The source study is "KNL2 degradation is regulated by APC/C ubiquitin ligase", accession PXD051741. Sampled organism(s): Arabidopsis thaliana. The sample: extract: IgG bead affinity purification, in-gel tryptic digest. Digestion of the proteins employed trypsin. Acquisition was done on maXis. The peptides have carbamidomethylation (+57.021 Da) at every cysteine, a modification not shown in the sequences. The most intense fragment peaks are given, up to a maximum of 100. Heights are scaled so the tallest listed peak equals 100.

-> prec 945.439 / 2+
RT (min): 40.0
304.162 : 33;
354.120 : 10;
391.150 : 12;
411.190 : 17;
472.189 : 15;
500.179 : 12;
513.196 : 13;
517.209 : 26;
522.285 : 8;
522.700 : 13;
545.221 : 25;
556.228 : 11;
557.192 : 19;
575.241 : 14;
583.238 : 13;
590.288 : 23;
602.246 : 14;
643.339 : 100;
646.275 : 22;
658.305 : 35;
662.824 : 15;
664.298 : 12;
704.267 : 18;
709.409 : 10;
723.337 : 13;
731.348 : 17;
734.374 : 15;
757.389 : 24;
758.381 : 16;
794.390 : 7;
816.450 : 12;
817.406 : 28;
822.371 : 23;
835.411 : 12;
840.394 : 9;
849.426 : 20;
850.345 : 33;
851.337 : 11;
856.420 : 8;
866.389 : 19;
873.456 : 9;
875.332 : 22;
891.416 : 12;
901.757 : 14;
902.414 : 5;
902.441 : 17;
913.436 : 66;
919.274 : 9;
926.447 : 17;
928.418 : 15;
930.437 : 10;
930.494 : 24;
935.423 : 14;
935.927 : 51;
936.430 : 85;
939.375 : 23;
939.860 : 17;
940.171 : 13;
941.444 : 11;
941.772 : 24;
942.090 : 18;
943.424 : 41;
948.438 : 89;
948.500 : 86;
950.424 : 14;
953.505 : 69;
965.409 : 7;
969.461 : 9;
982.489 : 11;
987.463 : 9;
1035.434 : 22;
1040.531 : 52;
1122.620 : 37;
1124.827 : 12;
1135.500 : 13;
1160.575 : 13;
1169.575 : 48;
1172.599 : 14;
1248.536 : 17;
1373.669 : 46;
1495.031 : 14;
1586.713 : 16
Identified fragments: {"304.162": "y2 +ER", "643.339": "y5 +PEI", "757.389": "y6 +N", "953.505": "y8 +PV", "1040.531": "y9 +S", "1169.575": "y10 +E", "1373.669": "y12 +GF", "517.209": "b5", "850.345": "b8 +GFE", "1586.713": "b15", "500.179": "b5-17", "556.228": "b6-18", "704.267": "b7-17", "913.436": "precursor-64^2+", "936.430": "precursor-18^2+"}
ID: SPM[Oxidation]ANGFESPVNPEIER
Confidence in the match: 90%
Theoretical neutral mass: 1888.8625 Da
Share of listed intensity explained: 34%
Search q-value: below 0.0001
Order taken from the database: S1-N5, G6-F7, P10-V11, P13-I15, E16-R17